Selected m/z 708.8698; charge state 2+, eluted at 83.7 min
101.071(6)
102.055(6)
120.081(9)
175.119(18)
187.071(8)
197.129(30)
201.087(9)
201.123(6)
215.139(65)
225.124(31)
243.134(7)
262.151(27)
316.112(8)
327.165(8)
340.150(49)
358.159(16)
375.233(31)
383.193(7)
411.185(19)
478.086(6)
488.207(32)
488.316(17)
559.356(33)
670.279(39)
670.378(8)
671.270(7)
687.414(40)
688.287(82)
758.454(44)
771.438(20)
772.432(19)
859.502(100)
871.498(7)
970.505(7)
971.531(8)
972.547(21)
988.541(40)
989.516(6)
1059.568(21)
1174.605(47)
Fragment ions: {"175.12": "y1+ +R", "262.15": "y2+ +S", "375.23": "y3+ +I", "488.32": "y4+ +I", "559.36": "y5+ +A", "687.41": "y6+ +Q", "758.45": "y7+ +A", "859.50": "y8+ +T", "988.54": "y9+ +E", "1174.61": "y11+ +DA", "243.13": "b2+ +EL", "358.16": "b3+ +D", "225.12": "b2-H2O+", "340.15": "b3-H2O+", "411.19": "b4-H2O+", "102.06": "a1+", "215.14": "a2+", "187.07": "internal DA", "201.09": "internal AE", "201.12": "internal IS", "316.11": "internal DAE", "101.07": "imm Q"}
Proposed sequence: ELDAETAQAIISR - 0.99
Mods: none
Theoretical neutral mass: 1415.7256 Da
Precursor mass error: -0.4 ppm
Intensity explained: 65%
Backbone bonds with an ion: 11 of 12
Organism: Escherichia coli
Precursor neutral mass: 1415.725 Da

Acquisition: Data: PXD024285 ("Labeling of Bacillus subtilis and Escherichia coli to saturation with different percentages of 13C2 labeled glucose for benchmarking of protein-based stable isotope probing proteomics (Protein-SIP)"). Species in the dataset: Escherichia coli and Bacillus subtilis subsp. subtilis 6051-HGW. Sample details: strain: K12; material: cells; medium: M9 minimal medium with glucose; treatment: glucose-2-13C labeling; dose: 0% 13C2 glucose (natural abundance). Digestion enzyme: trypsin. Fragmentation by HCD; spectra measured on Q Exactive Plus.